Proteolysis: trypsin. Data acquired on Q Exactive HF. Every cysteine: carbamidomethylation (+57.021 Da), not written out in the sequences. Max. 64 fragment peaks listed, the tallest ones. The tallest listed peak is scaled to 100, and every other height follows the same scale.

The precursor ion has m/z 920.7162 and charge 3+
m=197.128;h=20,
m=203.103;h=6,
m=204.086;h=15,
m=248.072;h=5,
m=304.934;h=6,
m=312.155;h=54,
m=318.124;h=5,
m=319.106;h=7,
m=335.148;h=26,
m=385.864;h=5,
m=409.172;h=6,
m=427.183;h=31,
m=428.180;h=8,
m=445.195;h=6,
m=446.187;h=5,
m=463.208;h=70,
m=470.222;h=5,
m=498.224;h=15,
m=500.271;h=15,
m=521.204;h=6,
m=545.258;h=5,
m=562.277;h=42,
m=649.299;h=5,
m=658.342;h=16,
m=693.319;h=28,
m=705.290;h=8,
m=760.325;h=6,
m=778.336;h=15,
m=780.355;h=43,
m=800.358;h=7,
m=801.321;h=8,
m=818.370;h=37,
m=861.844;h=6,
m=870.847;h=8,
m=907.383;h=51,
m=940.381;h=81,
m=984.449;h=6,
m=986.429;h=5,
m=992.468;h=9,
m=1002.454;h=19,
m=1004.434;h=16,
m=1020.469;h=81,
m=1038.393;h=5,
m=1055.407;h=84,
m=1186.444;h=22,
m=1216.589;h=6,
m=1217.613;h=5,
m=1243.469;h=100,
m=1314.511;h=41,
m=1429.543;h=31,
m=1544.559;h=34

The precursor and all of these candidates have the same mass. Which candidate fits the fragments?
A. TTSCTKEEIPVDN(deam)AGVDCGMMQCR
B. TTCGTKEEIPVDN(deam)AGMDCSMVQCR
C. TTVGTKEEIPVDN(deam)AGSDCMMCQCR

B, that is, TTCGTKEEIPVDN(deam)AGMDCSMVQCR. Count of matched b and y ions: 3 for A, 20 for B and 3 for C.

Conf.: almost certain, 99%
Peak annotations: 197.128 int(PV) | 203.103 b2+ | 248.072 int(CS) | 312.155 int(PVD) | 318.124 y2-NH3+ | 319.106 int(TCG) | 335.148 y2+ | 427.183 int(PVDN(deam)) | 445.195 b8-H2O++ | 446.187 y3-NH3+ | 463.208 y3+ | 498.224 int(PVDN(deam)A) | 500.271 int(KEEI) | 521.204 b5+ | 562.277 y4+ | 649.299 b6+ | 693.319 y5+ | 760.325 b7-H2O+ | 778.336 b7+ | 780.355 y6+ | 861.844 y15-H2O++ | 870.847 y15++ | 907.383 b8+ | 940.381 y7+ | 992.468 a9+ | 1002.454 b9-H2O+ | 1020.469 b9+ | 1038.393 y8-NH3+ | 1055.407 y8+ | 1186.444 y9+ | 1216.589 b11+ | 1243.469 y10+ | 1314.511 y11+ | 1429.543 y12+ | 1544.559 y13+